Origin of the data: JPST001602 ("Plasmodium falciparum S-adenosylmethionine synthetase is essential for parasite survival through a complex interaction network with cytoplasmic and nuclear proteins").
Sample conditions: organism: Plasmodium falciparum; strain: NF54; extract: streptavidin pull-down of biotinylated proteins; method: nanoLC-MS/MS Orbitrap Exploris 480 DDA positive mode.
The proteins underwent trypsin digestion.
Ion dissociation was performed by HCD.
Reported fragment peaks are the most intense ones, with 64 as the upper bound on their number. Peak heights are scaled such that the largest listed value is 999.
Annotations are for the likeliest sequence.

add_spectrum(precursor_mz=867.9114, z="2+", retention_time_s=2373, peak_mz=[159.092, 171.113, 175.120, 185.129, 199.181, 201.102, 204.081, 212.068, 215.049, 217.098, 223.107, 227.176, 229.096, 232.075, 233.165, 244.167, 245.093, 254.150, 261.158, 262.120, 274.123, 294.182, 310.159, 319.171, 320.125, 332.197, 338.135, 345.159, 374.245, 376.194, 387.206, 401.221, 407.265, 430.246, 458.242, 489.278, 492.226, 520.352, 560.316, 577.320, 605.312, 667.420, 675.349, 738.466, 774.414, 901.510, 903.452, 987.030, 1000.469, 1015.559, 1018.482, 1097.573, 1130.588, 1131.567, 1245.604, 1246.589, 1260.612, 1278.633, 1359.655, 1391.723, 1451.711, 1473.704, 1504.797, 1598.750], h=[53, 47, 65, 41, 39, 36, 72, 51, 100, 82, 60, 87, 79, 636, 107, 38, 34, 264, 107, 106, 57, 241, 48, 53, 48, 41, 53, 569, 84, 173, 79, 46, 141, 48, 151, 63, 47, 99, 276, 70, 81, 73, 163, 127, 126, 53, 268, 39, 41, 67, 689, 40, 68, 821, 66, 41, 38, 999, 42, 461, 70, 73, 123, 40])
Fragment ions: {"y2 +FK": 294.182, "y3 +L": 407.265, "y4 +L": 520.352, "y5 +F": 667.420, "y6 +A": 738.466, "y7 +Y": 901.510, "y8 +N": 1015.559, "y9 +D": 1130.588, "y10 +D": 1245.604, "y11 +N": 1359.655, "y12 +N": 1473.704, "b2 +FN": 262.120, "b2-NH3": 245.093}
Best match: FNNNDDNYAFLLFK
Assignment confidence: strong
Close rivals: -
Calculated mass: 1733.8049 Da | Share of listed intensity explained: 13% | Bond coverage: 11 of 13
Further peaks fit a co-eluting peptide: AC[+57.0215]ILFIDEVDAIGGSR/2 at m/z 868.44, with y1 175.120, b2 232.075, y3 319.171, b3 345.159, y4 376.194, b4 458.242, y5 489.278, y6 560.316, b5 605.312, y8 774.414, y9 903.452, y10 1018.482, y11 1131.567, y12 1278.633, y13 1391.723, y14 1504.797